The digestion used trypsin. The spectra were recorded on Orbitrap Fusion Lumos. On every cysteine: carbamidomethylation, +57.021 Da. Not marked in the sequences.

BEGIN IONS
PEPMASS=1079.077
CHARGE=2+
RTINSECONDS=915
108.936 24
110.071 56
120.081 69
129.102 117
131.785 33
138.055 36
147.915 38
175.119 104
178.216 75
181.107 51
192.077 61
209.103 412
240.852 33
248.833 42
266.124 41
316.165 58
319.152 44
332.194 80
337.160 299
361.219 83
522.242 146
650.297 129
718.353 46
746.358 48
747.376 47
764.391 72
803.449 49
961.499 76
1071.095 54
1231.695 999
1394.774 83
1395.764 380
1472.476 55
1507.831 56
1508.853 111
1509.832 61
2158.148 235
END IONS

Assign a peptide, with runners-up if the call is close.
AHQANQLYPFAISLIESVR
How sure: 99%

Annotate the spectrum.
imm H 110.071 | imm F 120.081 | y1 175.119 | a2 181.107 | b2 209.103 | int HQ 266.124 | int PFA 316.165 | b3-H2O 319.152 | int FAI 332.194 | b3 337.160 | y3 361.219 | b5 522.242 | b6 650.297 | b7-NH3 746.358 | y7 803.449 | y11 1231.695 | y12 1394.774 | y13 1507.831